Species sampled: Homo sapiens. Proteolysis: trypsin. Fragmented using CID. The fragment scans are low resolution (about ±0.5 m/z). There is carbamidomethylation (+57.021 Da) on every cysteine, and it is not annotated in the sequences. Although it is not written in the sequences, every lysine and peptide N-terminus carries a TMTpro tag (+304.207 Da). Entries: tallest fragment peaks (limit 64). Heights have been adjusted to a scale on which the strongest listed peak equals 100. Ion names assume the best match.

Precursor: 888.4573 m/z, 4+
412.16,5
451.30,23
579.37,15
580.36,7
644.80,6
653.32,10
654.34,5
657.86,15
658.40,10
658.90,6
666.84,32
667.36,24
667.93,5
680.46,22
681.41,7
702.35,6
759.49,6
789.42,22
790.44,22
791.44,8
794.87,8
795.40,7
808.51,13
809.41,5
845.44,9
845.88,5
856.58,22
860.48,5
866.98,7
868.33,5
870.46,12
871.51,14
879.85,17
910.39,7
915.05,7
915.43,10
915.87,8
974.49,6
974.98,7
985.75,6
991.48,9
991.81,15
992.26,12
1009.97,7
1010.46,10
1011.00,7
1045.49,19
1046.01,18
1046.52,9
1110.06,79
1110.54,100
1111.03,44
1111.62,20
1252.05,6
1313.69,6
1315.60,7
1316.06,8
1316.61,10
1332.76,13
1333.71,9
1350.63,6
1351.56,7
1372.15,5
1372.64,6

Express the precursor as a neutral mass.
A neutral mass of 3549.800 Da follows from (m/z − 1.00728) × 4.

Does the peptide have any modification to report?
The answer is no.

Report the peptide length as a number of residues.
Its length is 27 residues.

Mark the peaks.
y1+ +K	451.30
y2+ +Q	579.37
y3+ +T	680.46
y4+ +Q	808.51
y9+	1332.76
y9++	666.84
y13++	866.98
b9++	644.80
b10++ +D	702.35
b12++ +GQ	794.87
b13++ +T	845.44
b15++ +EE	974.49
b16++ +A	1010.46
b18++ +AE	1110.54
b22++	1316.06
b23++ +L	1372.15
y4-H2O+	790.44
b17++ or y26+++	1045.49
y2+ isotope	580.36
y3+ isotope	681.41
y4+ isotope	809.41
y9+ isotope	1333.71

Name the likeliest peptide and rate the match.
{"IRLEDGQTADGQTEEAAEPGEQLQTQK": "very strong"}

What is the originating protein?
tRNA-dihydrouridine(47) synthase [NAD(P)(+)]-like (DUS3L, Q96G46), residues 75 to 101.

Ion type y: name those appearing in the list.
y1, y2, y3, y4, y9 and y13.

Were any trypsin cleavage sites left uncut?
n = 1; after R2.